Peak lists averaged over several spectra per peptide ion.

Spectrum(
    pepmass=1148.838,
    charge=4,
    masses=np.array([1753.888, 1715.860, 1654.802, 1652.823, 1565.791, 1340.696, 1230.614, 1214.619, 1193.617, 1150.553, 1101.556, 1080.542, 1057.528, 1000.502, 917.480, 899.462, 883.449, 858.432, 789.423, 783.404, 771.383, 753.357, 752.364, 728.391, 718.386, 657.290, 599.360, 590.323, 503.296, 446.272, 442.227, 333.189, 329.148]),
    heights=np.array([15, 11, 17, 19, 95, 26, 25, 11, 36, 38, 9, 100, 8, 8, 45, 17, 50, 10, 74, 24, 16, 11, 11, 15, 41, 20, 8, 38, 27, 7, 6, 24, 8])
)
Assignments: 329.148 -> b4; 333.189 -> y3; 442.227 -> internal EQAL; 446.272 -> y4; 503.296 -> y5; 590.323 -> y6; 599.360 -> internal PFQLL; 657.290 -> b7; 718.386 -> y7; 728.391 -> internal PFQLLE; 752.364 -> b8-H2O; 753.357 -> b8-NH3; 783.404 -> y14^2+; 789.423 -> y8; 883.449 -> b9; 899.462 -> y9-H2O; 917.480 -> y9; 1080.542 -> y10; 1193.617 -> y11; 1214.619 -> b12; 1340.696 -> y12; 1565.791 -> y14; 1652.823 -> y15; 1753.888 -> y16
Interpretation: GGDVEQALLPAYPKELNSTQPFQLLETSPQFIYQAQSGLTGR 90%
Theoretical neutral mass: 4591.3235 Da

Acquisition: Organism(s): Escherichia coli. The fragments were produced by HCD.